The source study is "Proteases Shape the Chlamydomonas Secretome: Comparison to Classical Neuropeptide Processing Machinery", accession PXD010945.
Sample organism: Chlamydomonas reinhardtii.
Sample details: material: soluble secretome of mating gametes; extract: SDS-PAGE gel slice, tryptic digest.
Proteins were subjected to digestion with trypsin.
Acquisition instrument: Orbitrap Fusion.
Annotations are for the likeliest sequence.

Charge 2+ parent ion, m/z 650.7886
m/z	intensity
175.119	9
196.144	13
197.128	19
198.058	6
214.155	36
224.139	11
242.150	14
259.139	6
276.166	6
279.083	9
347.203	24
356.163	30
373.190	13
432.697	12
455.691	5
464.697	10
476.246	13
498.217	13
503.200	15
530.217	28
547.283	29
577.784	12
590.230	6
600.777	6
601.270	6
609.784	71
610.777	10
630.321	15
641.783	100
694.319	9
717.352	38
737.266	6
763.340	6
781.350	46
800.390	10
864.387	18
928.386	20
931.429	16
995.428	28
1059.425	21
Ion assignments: 175.119 (y1 +R) | 276.166 (y2 +T) | 347.203 (y3 +A) | 476.246 (y4 +E) | 547.283 (y5 +A) | 694.319 (y6 +M(ox)) | 781.350 (y7 +S) | 928.386 (y8 +M(ox)) | 464.697 (y8^2) | 1059.425 (y9 +M) | 530.217 (y9^2) | 242.150 (b2 +QL) | 373.190 (b3 +M) | 259.139 (y2-NH3) | 630.321 (y6-CH4SO) | 717.352 (y7-CH4SO) | 763.340 (y7-H2O) | 864.387 (y8-CH4SO) | 432.697 (y8-CH4SO^2) | 455.691 (y8-H2O^2) | 995.428 (y9-CH4SO) | 498.217 (y9-CH4SO^2) | 224.139 (b2-H2O) | 356.163 (b3-NH3) | 503.200 (b4-NH3) | 590.230 (b5-NH3) | 737.266 (b6-NH3) | 214.155 (a2) | 641.783 (prec-H2O^2) | 279.083 (internal MM(ox))
Putative peptide: QLMM(ox)SM(ox)AEATR
Posterior probability: 99%
Could also be: none
Modified residues: oxidation on M4 and oxidation on M6
Elemental formula: C50H89N15O19S3
Mass error: +0.4 ppm
Bond coverage: 9 of 10
Neutral mass: 1299.563 Da
Order not shown by the fragments: Q1-L2